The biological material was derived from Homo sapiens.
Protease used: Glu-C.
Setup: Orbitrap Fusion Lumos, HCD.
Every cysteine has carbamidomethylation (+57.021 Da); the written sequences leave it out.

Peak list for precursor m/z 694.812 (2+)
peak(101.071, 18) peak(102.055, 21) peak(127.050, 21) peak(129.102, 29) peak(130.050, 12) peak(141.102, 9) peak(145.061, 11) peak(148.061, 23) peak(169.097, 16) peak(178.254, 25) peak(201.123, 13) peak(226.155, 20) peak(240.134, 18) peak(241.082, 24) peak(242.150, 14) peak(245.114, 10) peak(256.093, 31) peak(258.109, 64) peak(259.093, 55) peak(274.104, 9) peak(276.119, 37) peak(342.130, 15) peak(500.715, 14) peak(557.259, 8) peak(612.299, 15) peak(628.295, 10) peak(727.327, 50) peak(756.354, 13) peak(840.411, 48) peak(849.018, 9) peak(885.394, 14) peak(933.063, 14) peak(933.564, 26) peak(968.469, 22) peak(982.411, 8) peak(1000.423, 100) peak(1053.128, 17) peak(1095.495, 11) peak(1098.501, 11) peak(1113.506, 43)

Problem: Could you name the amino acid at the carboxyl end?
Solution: Residue: glutamate (E).

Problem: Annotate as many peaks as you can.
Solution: 1000.423 -> b9+ | 258.109 -> y2-H2O+ | 259.093 -> y2-NH3+ | 727.327 -> internal PKEQED | 1113.506 -> b10+ | 276.119 -> y2+ | 256.093 -> b3-H2O+ | 148.061 -> y1+ | 102.055 -> Imm-E | 127.050 -> b2-H2O+ | 226.155 -> internal PK | 101.071 -> Imm-Q | 612.299 -> internal PKEQE | 885.394 -> b8+ | 242.150 -> internal LQ | 500.715 -> b9++ | 756.354 -> b7+ | 130.050 -> y1-H2O+ | 1098.501 -> y9-NH3+ | 1095.495 -> b10-H2O+ | 145.061 -> b2+ | 628.295 -> b6+ | 274.104 -> b3+ | 982.411 -> b9-H2O+ | 557.259 -> b10++

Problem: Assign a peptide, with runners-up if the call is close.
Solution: GSEPKEQEDLQE (confident)

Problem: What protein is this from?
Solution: Probable ATP-dependent RNA helicase DDX27 (DDX27, Q96GQ7), residues 118 to 129.

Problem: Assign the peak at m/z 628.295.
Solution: m/z 628.295 is due to b6+, that is, the first 6 residues (GSEPKE), charge 1+.

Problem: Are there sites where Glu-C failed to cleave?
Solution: The chain stayed uncut after E6 and E8, which makes 2.

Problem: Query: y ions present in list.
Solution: y1 and y2.